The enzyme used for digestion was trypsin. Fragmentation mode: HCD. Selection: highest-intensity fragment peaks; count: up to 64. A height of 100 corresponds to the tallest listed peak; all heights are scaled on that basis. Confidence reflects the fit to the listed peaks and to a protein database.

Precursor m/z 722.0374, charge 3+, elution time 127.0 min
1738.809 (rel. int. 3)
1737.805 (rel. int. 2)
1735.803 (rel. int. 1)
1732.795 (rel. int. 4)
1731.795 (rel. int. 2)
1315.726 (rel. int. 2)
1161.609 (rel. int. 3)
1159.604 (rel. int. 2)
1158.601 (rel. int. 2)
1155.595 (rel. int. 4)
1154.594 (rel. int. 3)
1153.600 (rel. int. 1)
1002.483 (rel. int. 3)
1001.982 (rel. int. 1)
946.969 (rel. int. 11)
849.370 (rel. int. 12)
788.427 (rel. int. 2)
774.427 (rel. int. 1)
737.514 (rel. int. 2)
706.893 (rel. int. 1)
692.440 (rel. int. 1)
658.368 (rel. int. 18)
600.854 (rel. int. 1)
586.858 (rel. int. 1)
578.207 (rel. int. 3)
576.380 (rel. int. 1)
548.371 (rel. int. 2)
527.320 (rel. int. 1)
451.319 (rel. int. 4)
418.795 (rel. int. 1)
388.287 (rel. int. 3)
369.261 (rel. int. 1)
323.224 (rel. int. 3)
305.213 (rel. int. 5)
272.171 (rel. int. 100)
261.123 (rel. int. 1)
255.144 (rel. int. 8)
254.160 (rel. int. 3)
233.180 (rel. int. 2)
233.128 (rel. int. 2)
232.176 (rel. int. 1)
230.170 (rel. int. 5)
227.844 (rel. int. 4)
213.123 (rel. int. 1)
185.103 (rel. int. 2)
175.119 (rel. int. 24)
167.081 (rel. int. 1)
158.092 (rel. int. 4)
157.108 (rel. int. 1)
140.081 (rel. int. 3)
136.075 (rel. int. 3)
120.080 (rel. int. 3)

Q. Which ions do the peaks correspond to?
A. y1 +R at 175.119; y2 +P at 272.171; y7 at 849.370; b1 +[+304.2071]-K[+304.2071] at 737.514; b1++ at 369.261; b2++ +V at 418.795; b4++ +GC[+57.0215] at 527.320; b5++ +F at 600.854; b6 +D at 1315.726; b6++ at 658.368; b7++ +P at 706.893; b8++ +Y at 788.427; b11++ +SDD at 946.969; y1-H2O at 157.108; y1-NH3 at 158.092; y2-H2O at 254.160; y2-NH3 at 255.144; PY-CO internal at 233.128; PY internal at 261.123; PYSDD internal at 578.207; imm. F at 120.080; imm. Y at 136.075; intact tag at 305.213

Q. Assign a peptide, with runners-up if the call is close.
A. [+304.2071]-K[+304.2071]VGC[+57.0215]FDPYSDDPR
Est. probability: 0.99
Not ruled out: none found

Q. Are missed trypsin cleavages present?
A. The missed-cleavage count is 1, with no cut after K1.

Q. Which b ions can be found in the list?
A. b1, b2, b4, b5, b6, b7, b8 and b11.